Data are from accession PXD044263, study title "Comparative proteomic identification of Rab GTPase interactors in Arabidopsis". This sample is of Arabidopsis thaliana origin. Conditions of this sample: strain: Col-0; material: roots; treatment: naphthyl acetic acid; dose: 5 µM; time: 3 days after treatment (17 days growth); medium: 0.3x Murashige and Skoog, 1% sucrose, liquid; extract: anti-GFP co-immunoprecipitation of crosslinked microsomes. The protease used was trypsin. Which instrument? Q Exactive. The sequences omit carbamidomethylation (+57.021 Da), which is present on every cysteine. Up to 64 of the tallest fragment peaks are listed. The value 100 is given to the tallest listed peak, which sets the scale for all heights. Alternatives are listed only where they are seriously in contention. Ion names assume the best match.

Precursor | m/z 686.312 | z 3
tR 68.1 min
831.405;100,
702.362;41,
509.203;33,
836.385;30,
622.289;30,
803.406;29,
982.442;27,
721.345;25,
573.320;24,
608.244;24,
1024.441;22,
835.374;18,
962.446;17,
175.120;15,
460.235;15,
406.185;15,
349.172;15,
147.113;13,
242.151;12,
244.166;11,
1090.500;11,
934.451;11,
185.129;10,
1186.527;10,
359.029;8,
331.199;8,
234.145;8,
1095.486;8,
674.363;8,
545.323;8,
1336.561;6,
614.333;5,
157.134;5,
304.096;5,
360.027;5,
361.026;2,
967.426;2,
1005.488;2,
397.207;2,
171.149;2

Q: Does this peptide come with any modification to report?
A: No modifications to list.

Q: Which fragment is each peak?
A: 147.113 y1 +K; 349.172 y3 +SD; 509.203 y4 +C; 622.289 y5 +L; 836.385 y7 +DV; 967.426 y8 +M; 1024.441 y9 +G; 1095.486 y10 +A; 460.235 b4; 573.320 b5 +I; 702.362 b6 +E; 831.405 b7 +E; 962.446 b8 +M; 1090.500 b10 +AG; 1336.561 b12 +MD; 545.323 a5; 674.363 a6; 803.406 a7; 934.451 a8; 304.096 int(GMD)

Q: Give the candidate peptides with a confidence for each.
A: RMTAIEEMAGMDVLCSDK 0.99
Another precursor seems to contribute: LAGFFNLSDACR (2+, m/z 685.83): 175.120 y1; 185.129 b2; 242.151 b3; 406.185 y3; 608.244 y5; 835.374 y7; 982.442 y8; 1186.527 y10